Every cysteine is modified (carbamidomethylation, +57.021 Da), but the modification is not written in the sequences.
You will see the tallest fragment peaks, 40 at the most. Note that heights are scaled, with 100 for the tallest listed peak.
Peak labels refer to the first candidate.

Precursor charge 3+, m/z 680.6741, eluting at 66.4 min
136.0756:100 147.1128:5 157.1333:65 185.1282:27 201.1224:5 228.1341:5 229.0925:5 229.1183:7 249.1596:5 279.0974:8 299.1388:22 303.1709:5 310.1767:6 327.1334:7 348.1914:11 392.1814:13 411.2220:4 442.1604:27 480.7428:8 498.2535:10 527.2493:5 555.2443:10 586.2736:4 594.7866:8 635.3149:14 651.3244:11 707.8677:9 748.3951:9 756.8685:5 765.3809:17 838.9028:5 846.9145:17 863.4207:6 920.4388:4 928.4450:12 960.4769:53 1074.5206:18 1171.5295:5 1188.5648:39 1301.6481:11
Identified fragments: 147.11: y(1) +K; 310.18: y(2) +Y; 411.22: y(3) +T; 498.25: y(4) +S; 635.31: y(5) +H; 748.40: y(6) +I; 863.42: y(7) +D; 960.48: y(8) +P; 480.74: y(8) 2+; 1074.52: y(9) +N; 1188.56: y(10) +N; 594.79: y(10) 2+; 1301.65: y(11) +I; 651.32: y(11) 2+; 707.87: y(12) 2+ +L; 765.38: y(13) 2+ +D; 846.91: y(14) 2+ +Y; 928.45: y(15) 2+ +Y; 185.13: b(2) +AL; 348.19: b(3) +Y; 1171.53: y(10)-NH3; 586.27: y(10)-NH3 2+; 756.87: y(13)-NH3 2+; 157.13: a(2); 201.12: int(DL-CO); 228.13: int(IN); 229.09: int(NN); 229.12: int(DL); 279.10: int(YD); 299.14: int(YY-CO); 327.13: int(YY); 392.18: int(YDL); 442.16: int(YYD); 555.24: int(LYYD); 136.08: imm. Y
Suggested sequence: ALYYDLINNPDIHSTYK
Match probability: 99%
PTMs: none
Chemical formula: C94H138N22O29
Theoretical neutral mass: 2039.0000 Da
Matched intensity: 96%
Cleavages seen: 15 of 16
From protein: Alpha-2 antiplasmin (Serpinf1, Q68G45)
Position in protein: 107-123
Taxon: Rattus norvegicus

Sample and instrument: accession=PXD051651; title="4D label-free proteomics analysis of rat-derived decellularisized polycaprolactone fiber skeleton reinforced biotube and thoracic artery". Sample species: Rattus norvegicus. The sample: material: decellularized polycaprolactone fiber reinforced biotube. Enzymatic digestion was performed using trypsin. Acquisition details: instrument Orbitrap Fusion, fragmentation HCD.